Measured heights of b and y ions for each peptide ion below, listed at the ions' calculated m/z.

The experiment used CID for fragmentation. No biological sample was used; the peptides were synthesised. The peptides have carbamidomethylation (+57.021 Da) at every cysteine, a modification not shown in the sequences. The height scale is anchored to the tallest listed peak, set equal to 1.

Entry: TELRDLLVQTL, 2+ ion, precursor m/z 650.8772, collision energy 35
940.546  1.00 b8; 585.330  0.66 b10^2; 841.478  0.42 b7; 1068.605  0.35 b9; 361.208  0.28 y3
233.150  0.13 y2; 534.806  0.13 b9^2; 344.182  0.12 b3; 728.394  0.12 b6; 460.277  0.10 y4
535.832  0.08 y9^2; 573.361  0.06 y5; 1070.657  0.05 y9; 470.777  0.04 b8^2; 500.283  0.03 b4
615.310  0.03 b5; 479.290  0.02 y8^2; 231.098  0.01 b2; 957.573  0.01 y8

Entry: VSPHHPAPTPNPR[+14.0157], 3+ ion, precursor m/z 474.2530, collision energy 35
462.738  1.00 b9^2; 348.195  0.73 y6^2; 617.826  0.61 y11^2; 412.214  0.38 b8^2; 363.688  0.37 b7^2
695.383  0.29 y6; 726.368  0.24 b7; 497.283  0.19 y4; 432.240  0.10 y8^2; 187.108  0.06 b2
558.278  0.06 b5; 661.342  0.05 y12^2; 249.145  0.04 y4^2; 500.770  0.04 y9^2; 569.299  0.03 y10^2
189.135  0.02 y1; 299.669  0.02 y5^2; 400.230  0.02 y3; 598.331  0.02 y5; 421.219  0.01 b4
863.473  0.01 y8

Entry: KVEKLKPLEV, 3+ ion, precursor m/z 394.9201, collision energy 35
533.337  1.00 b9^2; 468.816  0.10 b8^2; 349.726  0.07 y6^2; 118.086  0.04 y1; 527.829  0.03 y9^2
485.308  0.02 b4; 457.266  0.01 y4; 478.295  0.01 y8^2; 598.392  0.01 b5

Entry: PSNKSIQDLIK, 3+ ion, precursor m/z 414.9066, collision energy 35
616.366  1.00 y5; 488.308  0.90 y4; 314.177  0.49 b6^2; 492.261  0.34 b9^2; 378.206  0.31 b7^2
308.687  0.19 y5^2; 373.281  0.17 y3; 627.346  0.16 b6; 435.719  0.15 b8^2; 260.197  0.13 y2
299.135  0.13 b3; 573.330  0.12 y10^2; 147.113  0.11 y1; 514.262  0.11 b5; 529.814  0.11 y9^2
365.229  0.09 y6^2; 427.230  0.07 b4; 185.092  0.06 b2; 548.803  0.06 b10^2; 472.792  0.04 y8^2
729.451  0.04 y6; 244.658  0.03 y4^2; 257.635  0.03 b5^2; 408.745  0.03 y7^2; 983.516  0.03 b9
187.144  0.02 y3^2; 755.405  0.02 b7; 816.483  0.02 y7; 214.119  0.01 b4^2; 870.432  0.01 b8

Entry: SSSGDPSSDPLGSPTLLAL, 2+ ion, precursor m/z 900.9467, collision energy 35
820.296  1.00 b9; 981.598  0.74 y10; 1030.432  0.58 b11; 705.269  0.44 b8; 627.408  0.40 y6
1174.486  0.37 b13; 1485.670  0.33 b16; 771.461  0.30 y8; 1096.625  0.26 y11; 1598.754  0.23 b17
1087.454  0.16 b12; 714.440  0.12 y7; 1372.586  0.09 b15; 316.223  0.07 y3; 434.152  0.07 b5
429.307  0.05 y4; 618.237  0.05 b7; 1367.742  0.05 y14; 884.545  0.02 y9; 1183.657  0.02 y12

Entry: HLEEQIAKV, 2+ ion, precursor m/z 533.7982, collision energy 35
821.415  1.00 b7; 816.446  0.49 y7; 750.378  0.41 b6; 251.150  0.33 b2; 929.530  0.18 y8
637.294  0.17 b5; 246.181  0.16 y2; 317.218  0.10 y3; 687.404  0.09 y6; 475.259  0.07 b8^2
380.193  0.06 b3; 509.235  0.06 b4; 375.693  0.05 b6^2; 430.302  0.04 y4; 558.361  0.04 y5
949.510  0.04 b8; 319.151  0.02 b5^2; 411.211  0.02 b7^2; 465.269  0.01 y8^2

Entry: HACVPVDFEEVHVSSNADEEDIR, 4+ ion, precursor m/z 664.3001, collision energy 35
626.953  1.00 b17^3; 904.407  0.72 b16^2; 776.342  0.66 y6; 532.273  0.47 y4; 288.203  0.38 y2
803.870  0.37 b14^2; 847.379  0.35 y7; 708.309  0.33 b19^3; 995.935  0.32 y17^2; 760.354  0.31 b13^2
864.887  0.31 y15^2; 939.926  0.31 b17^2; 468.202  0.29 b4; 403.230  0.28 y3; 642.290  0.26 b11^2
779.350  0.24 b7; 997.439  0.24 b18^2; 800.366  0.23 y14^2; 827.361  0.22 b22^3; 536.249  0.21 b14^3
751.324  0.20 b20^3; 388.675  0.18 y6^2; 938.421  0.18 y16^2; 710.819  0.17 b12^2; 390.179  0.13 b7^2
565.255  0.13 b5; 603.274  0.13 b16^3; 625.950  0.13 y16^3; 789.666  0.13 b21^3; 729.666  0.12 y19^3
592.756  0.11 b10^2; 481.215  0.09 y8^2; 528.234  0.09 b9^2; 533.913  0.09 y14^3; 576.927  0.09 y15^3
617.781  0.09 y11^2; 839.711  0.09 y22^3; 1061.960  0.09 b19^2; 283.131  0.07 b5^2; 424.193  0.07 y7^2
463.713  0.07 b8^2; 524.731  0.07 y9^2; 697.315  0.07 y18^3; 1184.504  0.07 b10; 332.665  0.06 b6^2
762.689  0.06 y20^3; 816.032  0.06 y21^3; 926.419  0.06 b8; 961.422  0.06 y8; 457.876  0.05 y12^3
686.310  0.05 y12^2; 507.238  0.04 b13^3; 568.247  0.04 y10^2; 1045.469  0.04 y18^2; 331.161  0.03 y5^2
369.134  0.03 b3; 474.215  0.03 b12^3; 490.899  0.03 y13^3; 1048.454  0.03 y9; 1126.482  0.03 b20^2
234.605  0.02 b4^2; 1055.462  0.02 b9; 209.103  0.01 b2; 266.640  0.01 y4^2

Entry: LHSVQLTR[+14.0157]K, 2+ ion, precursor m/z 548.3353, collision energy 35
491.793  1.00 y8^2; 845.520  0.86 y7; 531.361  0.59 y4; 475.283  0.42 b8^2; 251.150  0.40 b2
758.488  0.23 y6; 418.277  0.17 y3; 659.420  0.17 y5; 317.230  0.11 y2; 338.182  0.09 b3
678.393  0.09 b6; 423.264  0.08 y7^2; 565.309  0.07 b5; 779.441  0.05 b7; 949.558  0.05 b8
390.224  0.03 b7^2; 437.251  0.03 b4; 982.579  0.03 y8

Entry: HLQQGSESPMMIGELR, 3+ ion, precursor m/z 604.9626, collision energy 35
474.267  1.00 y4; 670.310  0.65 b12^2; 587.351  0.22 y5; 867.396  0.17 b8; 613.768  0.16 b11^2
698.821  0.15 b13^2; 548.248  0.14 b10^2; 517.262  0.13 y9^2; 946.485  0.13 y8; 718.392  0.12 y6
763.342  0.09 b14^2; 780.363  0.09 b7; 417.246  0.08 y3; 425.220  0.08 y7^2; 849.432  0.08 y7
434.201  0.07 b8^2; 819.884  0.07 b15^2; 288.203  0.05 y2; 482.728  0.04 b9^2; 781.869  0.04 y14^2
1095.489  0.04 b10; 564.289  0.03 b5; 359.699  0.02 y6^2; 390.685  0.02 b7^2; 507.267  0.02 b4
651.321  0.02 b6; 1033.517  0.02 y9; 1226.529  0.02 b11; 379.209  0.01 b3; 581.783  0.01 y10^2

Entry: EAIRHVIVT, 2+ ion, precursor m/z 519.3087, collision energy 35
459.780  1.00 b8^2; 410.245  0.62 b7^2; 819.484  0.23 b7; 353.703  0.13 b6^2; 706.399  0.11 b6
219.134  0.08 y2; 454.787  0.03 y8^2; 607.331  0.03 b5; 201.087  0.02 b2; 314.171  0.02 b3
332.218  0.02 y3; 431.286  0.02 y4; 470.272  0.02 b4; 724.446  0.02 y6; 419.269  0.01 y7^2
837.531  0.01 y7

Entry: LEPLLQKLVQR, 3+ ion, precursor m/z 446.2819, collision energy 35
547.856  1.00 y9^2; 243.134  0.14 b2; 612.377  0.01 y10^2

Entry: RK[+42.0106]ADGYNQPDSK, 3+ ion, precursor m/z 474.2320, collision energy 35
446.225  1.00 y4; 344.667  0.58 y6^2; 488.236  0.51 b8^2; 424.206  0.43 b7^2; 688.326  0.41 y6
367.185  0.27 b6^2; 574.283  0.24 y5; 594.276  0.22 b10^2; 733.363  0.22 b6; 637.792  0.17 b11^2
570.299  0.16 b5; 234.145  0.13 y2; 327.214  0.08 b2; 426.198  0.06 y7^2; 513.278  0.06 b4
223.616  0.04 y4^2; 287.645  0.04 y5^2; 398.251  0.04 b3; 454.709  0.04 y8^2; 285.653  0.03 b5^2
847.406  0.03 b7; 147.113  0.02 y1; 349.172  0.02 y3; 975.464  0.02 b8; 536.762  0.01 b9^2
632.794  0.01 y11^2

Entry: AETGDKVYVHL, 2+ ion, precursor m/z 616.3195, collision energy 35
963.478  1.00 b9; 550.772  0.91 b10^2; 516.280  0.90 y9^2; 269.161  0.31 y2; 531.293  0.17 y4
1031.552  0.17 y9; 758.456  0.16 y6; 701.346  0.15 b7; 580.801  0.13 y10^2; 864.410  0.13 b8
930.504  0.13 y8; 630.361  0.10 y5; 873.483  0.10 y7; 474.183  0.09 b5; 368.229  0.08 y3
437.245  0.06 y7^2; 201.087  0.05 b2; 465.756  0.05 y8^2; 602.278  0.05 b6; 482.243  0.04 b9^2
302.135  0.03 b3; 359.156  0.02 b4; 432.709  0.02 b8^2; 1100.537  0.01 b10